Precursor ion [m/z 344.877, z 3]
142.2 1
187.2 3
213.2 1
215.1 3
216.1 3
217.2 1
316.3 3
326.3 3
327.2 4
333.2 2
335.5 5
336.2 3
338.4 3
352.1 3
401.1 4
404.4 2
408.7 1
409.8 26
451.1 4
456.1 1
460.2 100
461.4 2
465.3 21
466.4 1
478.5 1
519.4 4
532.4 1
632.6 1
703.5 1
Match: ITDAIDK(+8.01)LK(+8.01) - 90%
Modifications: a heavy SILAC label on K7 and a heavy SILAC label on K9 | Chemical formula: C33[13C]12H81N7[15N]4O15 | Source protein: UPF0337 protein SAV1625 (SAV1625, Q99TM4) | Residues: 51-59 | Protein's organism: Staphylococcus aureus | Precursor neutral mass: 1031.609 Da
Fragment ions: y4 at 519.4; y6 at 703.5; y7 2+ at 409.8; y8 2+ at 460.2; b2 at 215.1; a2 at 187.2

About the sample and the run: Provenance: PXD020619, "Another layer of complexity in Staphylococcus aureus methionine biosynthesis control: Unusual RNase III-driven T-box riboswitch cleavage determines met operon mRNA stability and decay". The sample was prepared from Staphylococcus aureus subsp. aureus str. Newman. Sample details: strain: Newman; material: cells; medium: chemically defined medium without methionine; treatment: methionine addition after methionine deprivation; dose: 10 mM methionine. Peptides were generated by digestion with trypsin. Fragment masses are of low resolution, good to about 0.5 m/z.